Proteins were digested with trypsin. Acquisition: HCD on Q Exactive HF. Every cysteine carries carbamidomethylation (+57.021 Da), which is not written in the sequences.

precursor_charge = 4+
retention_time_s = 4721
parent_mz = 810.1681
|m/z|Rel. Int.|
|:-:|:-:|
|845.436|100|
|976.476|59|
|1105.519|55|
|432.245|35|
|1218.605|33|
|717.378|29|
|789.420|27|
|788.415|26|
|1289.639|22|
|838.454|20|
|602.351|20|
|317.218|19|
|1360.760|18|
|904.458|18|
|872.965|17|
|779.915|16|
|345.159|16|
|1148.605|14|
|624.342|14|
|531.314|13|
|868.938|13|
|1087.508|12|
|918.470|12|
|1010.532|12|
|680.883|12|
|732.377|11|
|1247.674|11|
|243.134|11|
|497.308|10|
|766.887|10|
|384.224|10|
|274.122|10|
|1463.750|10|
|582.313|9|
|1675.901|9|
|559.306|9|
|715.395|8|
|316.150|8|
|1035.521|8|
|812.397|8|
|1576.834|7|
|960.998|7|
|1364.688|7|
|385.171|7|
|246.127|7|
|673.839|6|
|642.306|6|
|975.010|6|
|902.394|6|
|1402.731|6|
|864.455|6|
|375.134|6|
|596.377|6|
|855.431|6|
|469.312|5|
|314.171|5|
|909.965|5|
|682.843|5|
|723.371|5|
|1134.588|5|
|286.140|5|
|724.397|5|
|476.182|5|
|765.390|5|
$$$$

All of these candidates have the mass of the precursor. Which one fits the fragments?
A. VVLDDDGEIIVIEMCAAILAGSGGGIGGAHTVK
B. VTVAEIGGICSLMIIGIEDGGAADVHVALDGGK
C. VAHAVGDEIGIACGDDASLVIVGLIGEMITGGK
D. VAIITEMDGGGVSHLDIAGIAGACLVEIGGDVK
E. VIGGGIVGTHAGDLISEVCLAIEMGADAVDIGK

(E)
Ion types: b and y; matched: 1 for A, 2 for B, 0 for C, 2 for D and 27 for E.

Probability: 99%
Peak annotations:
mz,ion
243.134,IE internal
246.127,CL-CO internal
274.122,CL internal
286.140,GDL internal
314.171,AIE internal
316.150,SEV internal
317.218,y3
345.159,CLA internal
375.134,MGAD internal
384.224,b5
432.245,y4
469.312,a6
476.182,SEVC internal
497.308,b6
531.314,y5
596.377,b7
602.351,y6
624.342,b14++
680.883,b15++
715.395,b16-H2O++
717.378,y7
724.397,b16++
779.915,b17-H2O++
788.415,y8
789.420,y8 isotope
838.454,b18++
845.436,y9
918.470,b19++
975.010,b20++
976.476,y10
1010.532,b21++
1087.508,y11-H2O
1105.519,y11
1134.588,b13
1218.605,y12
1247.674,b14
1289.639,y13
1360.760,b15
1402.731,y14
1576.834,b17
1675.901,b18